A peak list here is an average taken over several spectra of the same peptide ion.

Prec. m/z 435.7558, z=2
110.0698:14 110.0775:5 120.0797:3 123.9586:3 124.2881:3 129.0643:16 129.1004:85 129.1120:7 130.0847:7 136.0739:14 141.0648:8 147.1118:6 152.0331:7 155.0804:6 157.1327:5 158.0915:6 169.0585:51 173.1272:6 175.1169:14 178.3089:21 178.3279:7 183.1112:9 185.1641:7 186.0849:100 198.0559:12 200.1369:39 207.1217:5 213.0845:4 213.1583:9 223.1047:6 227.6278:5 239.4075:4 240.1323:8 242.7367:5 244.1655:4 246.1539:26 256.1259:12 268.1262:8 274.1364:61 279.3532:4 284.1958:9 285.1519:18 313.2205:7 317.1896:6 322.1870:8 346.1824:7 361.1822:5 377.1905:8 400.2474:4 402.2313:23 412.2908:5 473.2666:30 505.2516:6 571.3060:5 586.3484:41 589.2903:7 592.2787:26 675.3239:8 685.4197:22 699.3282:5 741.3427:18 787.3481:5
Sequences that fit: {"GQVLAKPGT": 0.99}
Mods: none
Elemental formula: C38H67N11O12
Matched intensity: 51%
Backbone bonds with an ion: 5 of 8
Stretches of unproven order: G1-Q2, P7-T9
What each peak is: y3 274.1364, y4 402.2313, y5 473.2666, y6 586.3484, y7 685.4197, b2 186.0849, b3 285.1519, y3-H2O 256.1259, b2-NH3 169.0585, b3-NH3 268.1262, a2 158.0915, internal PG 155.0804, internal VL-CO 185.1641, internal AK 200.1369, internal VL 213.1583, internal VLA 284.1958, internal LAK 313.2205, internal VLAK 412.2908

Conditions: The sample analysed here came from Escherichia coli. Fragmentation was done with HCD.